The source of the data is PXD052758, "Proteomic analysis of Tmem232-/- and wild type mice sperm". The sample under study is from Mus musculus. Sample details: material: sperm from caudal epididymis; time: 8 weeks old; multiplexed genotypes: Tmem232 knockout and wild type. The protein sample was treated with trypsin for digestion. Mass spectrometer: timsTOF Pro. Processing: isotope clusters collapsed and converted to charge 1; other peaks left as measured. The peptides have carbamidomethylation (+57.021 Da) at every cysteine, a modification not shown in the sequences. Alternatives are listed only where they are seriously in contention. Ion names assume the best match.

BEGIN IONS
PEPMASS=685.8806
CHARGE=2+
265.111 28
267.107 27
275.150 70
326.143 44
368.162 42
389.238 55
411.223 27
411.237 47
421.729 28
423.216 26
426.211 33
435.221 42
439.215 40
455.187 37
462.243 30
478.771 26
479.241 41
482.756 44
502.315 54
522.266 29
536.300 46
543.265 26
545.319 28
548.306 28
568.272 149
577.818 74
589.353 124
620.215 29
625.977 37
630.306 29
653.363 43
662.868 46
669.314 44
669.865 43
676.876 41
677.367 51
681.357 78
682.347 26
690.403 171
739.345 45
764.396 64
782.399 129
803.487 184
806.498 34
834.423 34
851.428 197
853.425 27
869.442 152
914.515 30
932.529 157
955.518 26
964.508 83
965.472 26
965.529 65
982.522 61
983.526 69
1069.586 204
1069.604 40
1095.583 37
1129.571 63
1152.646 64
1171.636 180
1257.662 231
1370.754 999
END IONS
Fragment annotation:
267.107  int. HE
326.143  int. STH
389.238  y3
426.211  b8-H2O²⁺
435.221  b8²⁺
455.187  int. STHE
482.756  b9-H2O²⁺
502.315  y4
548.306  b10²⁺
568.272  b5
589.353  y5
653.363  a6
676.876  precursor-H2O²⁺
677.367  precursor-NH3²⁺
681.357  b6
690.403  y6
764.396  b7-H2O
782.399  b7
803.487  y7
851.428  b8-H2O
869.442  b8
914.515  y8-H2O
932.529  y8
964.508  b9-H2O
982.522  b9
983.526  b9+i
1069.586  y9
1257.662  y11
1370.754  precursor
Possible sequences:
1) LSTHELTSLLEK, 0.99
Modified residues: none; Formula: C60H103N15O21; Monoisotopic mass: 1369.7453 Da; Precursor error: +1.0 ppm; Matched intensity: 70%; Bond coverage: 9 of 11; Neutral mass: 1369.747 Da; Order not shown by the fragments: S2-T3, E11-K12